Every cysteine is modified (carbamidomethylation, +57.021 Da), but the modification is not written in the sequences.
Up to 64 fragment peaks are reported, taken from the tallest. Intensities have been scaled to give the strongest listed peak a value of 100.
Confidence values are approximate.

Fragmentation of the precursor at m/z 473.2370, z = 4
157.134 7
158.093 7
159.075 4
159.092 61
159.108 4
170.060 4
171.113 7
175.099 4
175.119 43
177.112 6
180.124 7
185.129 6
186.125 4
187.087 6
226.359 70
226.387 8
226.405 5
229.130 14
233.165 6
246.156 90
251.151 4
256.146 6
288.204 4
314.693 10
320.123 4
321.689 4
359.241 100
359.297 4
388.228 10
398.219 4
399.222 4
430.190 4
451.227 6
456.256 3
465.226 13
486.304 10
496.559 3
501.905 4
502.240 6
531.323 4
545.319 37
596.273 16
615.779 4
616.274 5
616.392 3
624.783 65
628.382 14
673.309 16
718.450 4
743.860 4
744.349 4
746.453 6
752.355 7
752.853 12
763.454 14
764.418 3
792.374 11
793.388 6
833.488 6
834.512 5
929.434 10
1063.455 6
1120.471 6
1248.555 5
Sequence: KGWWYAHFDGPWIAR
Confidence: 99%
Close rivals: none in contention
Bonds covered: 9 of 14; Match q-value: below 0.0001; Precursor neutral mass: 1888.919 Da; Order not shown by the fragments: K1-G2, W3-A6, F8-D9
Fragment annotation:
m/z 359.24: y3
m/z 246.16: y2
m/z 624.78: b10²⁺
m/z 159.09: W immonium
m/z 175.12: y1
m/z 545.32: y4
m/z 673.31: b11²⁺
m/z 596.27: b9²⁺
m/z 229.13: y2-NH3
m/z 465.23: b7²⁺
m/z 792.37: b6
m/z 929.43: b7
m/z 180.12: y3²⁺
m/z 157.13: int. IA-CO
m/z 158.09: y1-NH3
m/z 185.13: int. IA
m/z 1248.56: b10
m/z 616.27: b10-NH3²⁺
m/z 320.12: int. FDG
m/z 615.78: b10-H2O²⁺
m/z 321.69: y5²⁺
m/z 186.13: b2
m/z 430.19: int. GWW

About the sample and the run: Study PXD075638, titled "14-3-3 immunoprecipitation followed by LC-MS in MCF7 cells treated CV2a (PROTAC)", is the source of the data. Material from Homo sapiens was analysed. Experimental condition: strain: MCF7; material: cells; extract: pan-14-3-3 immunoprecipitation. enzyme=trypsin. Fragmentation was carried out by HCD, with Orbitrap Exploris 480 as the instrument.